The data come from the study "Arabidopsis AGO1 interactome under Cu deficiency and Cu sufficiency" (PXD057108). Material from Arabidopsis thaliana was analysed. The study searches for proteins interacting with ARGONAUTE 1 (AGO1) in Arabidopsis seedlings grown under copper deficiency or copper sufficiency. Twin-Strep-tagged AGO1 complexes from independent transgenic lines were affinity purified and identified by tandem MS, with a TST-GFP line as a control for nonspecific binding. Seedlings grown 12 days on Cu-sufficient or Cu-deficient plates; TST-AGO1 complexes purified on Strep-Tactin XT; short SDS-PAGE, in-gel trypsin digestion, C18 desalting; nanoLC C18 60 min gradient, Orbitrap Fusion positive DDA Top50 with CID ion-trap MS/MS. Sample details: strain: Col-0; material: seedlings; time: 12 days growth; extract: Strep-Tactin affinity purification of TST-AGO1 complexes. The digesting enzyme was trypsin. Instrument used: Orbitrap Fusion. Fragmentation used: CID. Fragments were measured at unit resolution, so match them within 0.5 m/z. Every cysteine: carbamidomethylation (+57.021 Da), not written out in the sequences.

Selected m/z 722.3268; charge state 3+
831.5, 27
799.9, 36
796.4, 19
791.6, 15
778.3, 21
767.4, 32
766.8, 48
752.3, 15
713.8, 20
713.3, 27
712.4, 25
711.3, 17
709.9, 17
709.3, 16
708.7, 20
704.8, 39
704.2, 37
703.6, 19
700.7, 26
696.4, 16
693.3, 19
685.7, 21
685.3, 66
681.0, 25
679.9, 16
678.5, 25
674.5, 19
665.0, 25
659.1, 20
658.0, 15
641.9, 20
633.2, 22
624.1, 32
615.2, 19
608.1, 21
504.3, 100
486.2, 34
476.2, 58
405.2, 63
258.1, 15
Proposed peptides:
1. ELDFQYSPFSAQQSM(+15.99)QSR (0.90)
PTMs: oxidation on M15 | Theoretical neutral mass: 2163.9531 Da | Precursor mass error: +2.5 ppm | Intensity explained: 30%
Peak labels: [(685.3, "y12++"), (476.2, "y8++"), (766.8, "y13++"), (624.1, "y5"), (633.2, "b5"), (778.3, "b6-H2O"), (608.1, "b10++"), (641.9, "y11++"), (615.2, "b5-H2O"), (796.4, "b6"), (752.3, "y6")]